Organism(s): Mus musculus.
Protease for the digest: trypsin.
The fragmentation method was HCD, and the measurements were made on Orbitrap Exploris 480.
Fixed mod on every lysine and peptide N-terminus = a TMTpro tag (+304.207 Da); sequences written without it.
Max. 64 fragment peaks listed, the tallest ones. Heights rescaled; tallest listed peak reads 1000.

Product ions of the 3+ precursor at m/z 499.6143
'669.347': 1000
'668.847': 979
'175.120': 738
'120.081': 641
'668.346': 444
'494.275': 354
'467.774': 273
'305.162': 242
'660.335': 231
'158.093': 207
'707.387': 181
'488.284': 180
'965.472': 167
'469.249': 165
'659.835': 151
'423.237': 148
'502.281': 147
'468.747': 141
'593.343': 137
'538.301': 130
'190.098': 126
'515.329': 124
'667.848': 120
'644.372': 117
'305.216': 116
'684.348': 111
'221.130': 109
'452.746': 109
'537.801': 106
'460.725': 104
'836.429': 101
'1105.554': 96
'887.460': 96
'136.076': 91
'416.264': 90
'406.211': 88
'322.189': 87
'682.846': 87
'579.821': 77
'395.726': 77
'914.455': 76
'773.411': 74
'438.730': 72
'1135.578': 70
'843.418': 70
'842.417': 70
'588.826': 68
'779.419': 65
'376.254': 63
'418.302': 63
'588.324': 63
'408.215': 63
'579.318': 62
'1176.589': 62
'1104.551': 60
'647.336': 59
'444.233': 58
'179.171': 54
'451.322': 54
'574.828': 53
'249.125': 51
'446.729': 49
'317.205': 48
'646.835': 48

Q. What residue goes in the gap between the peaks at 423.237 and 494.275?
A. The spacing of 71.038 matches alanine (A), whose residue mass is 71.037.

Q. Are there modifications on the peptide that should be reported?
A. Nope.

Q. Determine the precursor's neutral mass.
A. 1495.821 Da, which is the difference m/z − 1.00728 multiplied by 3.

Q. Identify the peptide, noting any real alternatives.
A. AREENVATFR, near certain

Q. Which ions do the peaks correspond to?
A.
- 175.12: y1
- 120.08: immonium F
- 494.28: y4
- 305.16: y2-NH3
- 158.09: y1-NH3
- 707.39: y6
- 965.47: y8
- 423.24: y3
- 502.28: b6^2
- 593.34: y5
- 538.30: b7^2 iso1
- 515.33: b2-NH3
- 644.37: b3-NH3
- 305.22: whole tag
- 221.13: internal TF-CO
- 452.75: b5^2
- 537.80: b7^2
- 836.43: y7
- 887.46: b5-NH3
- 406.21: y3-NH3
- 322.19: y2
- 579.82: b8-H2O^2 iso1
- 395.73: b4^2
- 773.41: b4-NH3
- 588.83: b8^2 iso1
- 376.25: b1
- 588.32: b8^2
- 579.32: b8-H2O^2
- 1104.55: y9-NH3
- 444.23: b5-NH3^2
- 249.13: internal TF

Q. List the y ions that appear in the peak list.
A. y1, y2, y3, y4, y5, y6, y7 and y8.